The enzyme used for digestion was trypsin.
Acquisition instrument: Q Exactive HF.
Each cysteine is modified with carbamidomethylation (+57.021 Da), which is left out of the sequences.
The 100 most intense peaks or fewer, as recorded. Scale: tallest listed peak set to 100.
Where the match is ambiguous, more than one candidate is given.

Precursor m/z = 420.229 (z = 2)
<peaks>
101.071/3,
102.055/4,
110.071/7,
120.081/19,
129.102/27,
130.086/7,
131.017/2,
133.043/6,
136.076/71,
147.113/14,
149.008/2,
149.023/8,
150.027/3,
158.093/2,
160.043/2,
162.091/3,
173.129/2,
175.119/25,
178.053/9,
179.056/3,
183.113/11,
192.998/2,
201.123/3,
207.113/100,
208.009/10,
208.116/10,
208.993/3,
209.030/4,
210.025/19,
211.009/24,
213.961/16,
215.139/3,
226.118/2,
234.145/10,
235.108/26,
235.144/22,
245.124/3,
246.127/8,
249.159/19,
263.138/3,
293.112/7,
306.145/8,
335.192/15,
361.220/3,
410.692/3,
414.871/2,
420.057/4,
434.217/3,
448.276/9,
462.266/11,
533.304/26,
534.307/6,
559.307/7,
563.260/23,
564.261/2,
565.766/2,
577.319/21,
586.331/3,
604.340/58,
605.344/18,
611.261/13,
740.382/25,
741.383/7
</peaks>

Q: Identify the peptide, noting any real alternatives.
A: {"VYELTSK": 0.99}

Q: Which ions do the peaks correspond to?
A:
m/z 102.055: imm E
m/z 129.102: y1-H2O
m/z 130.086: y1-NH3
m/z 136.076: imm Y
m/z 147.113: y1
m/z 234.145: y2
m/z 235.144: a2
m/z 263.138: b2
m/z 335.192: y3
m/z 448.276: y4
m/z 559.307: y5-H2O
m/z 577.319: y5
m/z 740.382: y6
m/z 741.383: y6 13C

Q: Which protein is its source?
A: Microprocessor complex subunit DGCR8 (Dgcr8, Q9EQM6), residues 608 to 614.

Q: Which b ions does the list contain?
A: b2.